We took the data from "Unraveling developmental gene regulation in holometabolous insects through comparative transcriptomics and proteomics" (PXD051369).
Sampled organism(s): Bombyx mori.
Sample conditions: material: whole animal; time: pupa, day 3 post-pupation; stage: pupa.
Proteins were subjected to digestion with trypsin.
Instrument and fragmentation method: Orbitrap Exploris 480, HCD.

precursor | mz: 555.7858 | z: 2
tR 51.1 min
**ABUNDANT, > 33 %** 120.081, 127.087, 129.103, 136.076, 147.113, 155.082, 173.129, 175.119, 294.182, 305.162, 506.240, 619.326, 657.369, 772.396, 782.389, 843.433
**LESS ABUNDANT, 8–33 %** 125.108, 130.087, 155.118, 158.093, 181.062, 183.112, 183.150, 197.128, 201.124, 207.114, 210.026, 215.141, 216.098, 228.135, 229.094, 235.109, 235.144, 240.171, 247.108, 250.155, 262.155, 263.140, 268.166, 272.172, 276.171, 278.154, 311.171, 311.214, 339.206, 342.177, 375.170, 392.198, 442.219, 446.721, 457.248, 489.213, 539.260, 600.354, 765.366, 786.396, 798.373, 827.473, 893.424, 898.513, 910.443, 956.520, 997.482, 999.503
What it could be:
1. LSQYLNNMK [99%]
PTMs: none; Precursor error: +2.8 ppm; Backbone bonds with an ion: 8 of 8; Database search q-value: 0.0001; Neutral mass: 1109.557 Da
Fragment matches: y1-H2O 129.10; y1-NH3 130.09; imm(Y) 136.08; y1 147.11; a2 173.13; b2-H2O 183.11; b2 201.12; y2 278.15; b3-H2O 311.17; internal LNN 342.18; y3-NH3 375.17; y3 392.20; y4-NH3 489.21; y4 506.24; y5 619.33; y6-NH3 765.37; y6 782.39; y7-NH3 893.42; y7 910.44; y8 997.48